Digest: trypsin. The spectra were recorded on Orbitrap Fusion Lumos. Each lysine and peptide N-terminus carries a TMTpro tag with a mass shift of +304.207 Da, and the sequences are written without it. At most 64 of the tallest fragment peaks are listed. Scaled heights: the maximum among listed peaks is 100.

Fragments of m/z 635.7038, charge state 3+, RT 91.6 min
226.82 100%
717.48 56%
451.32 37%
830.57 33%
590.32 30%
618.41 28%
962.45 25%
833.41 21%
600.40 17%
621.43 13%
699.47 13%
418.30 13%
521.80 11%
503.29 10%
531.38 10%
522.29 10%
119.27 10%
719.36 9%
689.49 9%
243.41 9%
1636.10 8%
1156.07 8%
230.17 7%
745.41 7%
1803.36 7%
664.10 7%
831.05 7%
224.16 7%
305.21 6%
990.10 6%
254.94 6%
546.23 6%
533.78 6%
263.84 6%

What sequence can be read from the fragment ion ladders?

The precursor, m/z 635.7038 with charge state 3+, has neutral mass 1904.090 Da.

y ladder from the C-terminus, baseline water + proton = 19.018:
y? 503.29: +484.27 = a stretch that the mass alone does not identify
y? 590.32: +87.03 = S
y? 719.36: +129.04 = E
y? 833.41: +114.05 = N
y? 962.45: +129.04 = E
End of the y ladder to MH+: 942.65 = a stretch that the mass alone does not identify

The b series goes from the N-terminus, and its starting value is a proton (1.007):
b1 418.30: +417.29 = L/I with the terminal +304.21
b2 531.38: +113.08 = L/I
b3 618.41: +87.03 = S
b4 717.48: +99.07 = V
b5 830.57: +113.09 = L/I

Between the cleavages of b 830.57 and y 962.45, by the precursor mass: 113.08 = L/I

Reading, N- to C-terminus: LLSVLLENES(484.27 Da) (unresolved stretches are given as masses). Mass does not tell L from I, so L stands for either.

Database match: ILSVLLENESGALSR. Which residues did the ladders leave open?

GALSR weighs 484.276, for the gap of 484.27.
The peptide's calculated mass is 1904.090 Da.

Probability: 0.99
Labelled peaks: 503.29 is y5 | 590.32 is y6 | 719.36 is y7 | 833.41 is y8 | 962.45 is y9 | 418.30 is b1 | 531.38 is b2 | 618.41 is b3 | 717.48 is b4 | 830.57 is b5 | 600.40 is b3-H2O | 699.47 is b4-H2O | 689.49 is a4 | 305.21 is intact tag